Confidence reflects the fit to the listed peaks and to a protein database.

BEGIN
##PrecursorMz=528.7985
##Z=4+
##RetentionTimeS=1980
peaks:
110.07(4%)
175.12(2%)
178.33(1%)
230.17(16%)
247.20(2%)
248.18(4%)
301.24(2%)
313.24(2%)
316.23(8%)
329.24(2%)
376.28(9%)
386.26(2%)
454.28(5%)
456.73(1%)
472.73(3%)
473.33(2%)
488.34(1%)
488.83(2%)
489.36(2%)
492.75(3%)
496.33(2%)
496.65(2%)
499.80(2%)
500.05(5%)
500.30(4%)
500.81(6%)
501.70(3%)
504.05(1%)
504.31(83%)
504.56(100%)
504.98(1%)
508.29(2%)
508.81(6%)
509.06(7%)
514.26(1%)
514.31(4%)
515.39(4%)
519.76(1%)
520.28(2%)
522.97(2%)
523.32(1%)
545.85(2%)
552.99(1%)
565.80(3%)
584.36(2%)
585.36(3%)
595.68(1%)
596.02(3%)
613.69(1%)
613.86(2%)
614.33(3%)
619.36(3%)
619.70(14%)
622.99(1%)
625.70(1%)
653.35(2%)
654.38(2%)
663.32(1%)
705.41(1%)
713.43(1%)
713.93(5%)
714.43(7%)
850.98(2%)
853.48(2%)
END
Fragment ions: y1 (376.28) | y2 (489.36) | y4²⁺ (488.34) | y5²⁺ (545.85) | y7³⁺ (454.28) | b4 (585.36) | b5-H3PO4 (654.38) | b8-H3PO4²⁺ (520.28) | parent-H3PO4⁴⁺ (504.31) | intact tag (230.17) | parent-H3PO4⁴⁺ isotope (504.56)
Peptide: [+229.1629]-ALGNS[+79.9663]NRDK[+229.1629]EIK[+229.1629], probability 98%
PTMs: a TMT 6/10/11-plex tag on the N-terminus, phosphorylation on S5, a TMT 6/10/11-plex tag on K9 and a TMT 6/10/11-plex tag on K12
Calculated monoisotopic mass: 2111.1709 Da
Explained intensity: 60%
Cleavages seen: 6 of 11
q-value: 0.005
Species: Mus musculus
Precursor neutral mass: 2111.165 Da
Residues whose order the peaks leave open: A1-N4, N6-R7, K9-E10

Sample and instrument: The sample was prepared from Mus musculus. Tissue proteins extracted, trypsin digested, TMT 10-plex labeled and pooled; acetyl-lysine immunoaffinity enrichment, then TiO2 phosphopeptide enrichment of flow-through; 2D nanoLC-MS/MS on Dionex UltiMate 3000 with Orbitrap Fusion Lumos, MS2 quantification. The sample: strain: C57BL/6J; material: quadriceps muscle; extract: TiO2 phosphopeptide enrichment (acetyl-lysine flow-through); sex: female; mixed groups: young, aged, aged + Corylin, pooled reference. The peptides come from proteins digested with trypsin. Spectra from Orbitrap Fusion Lumos.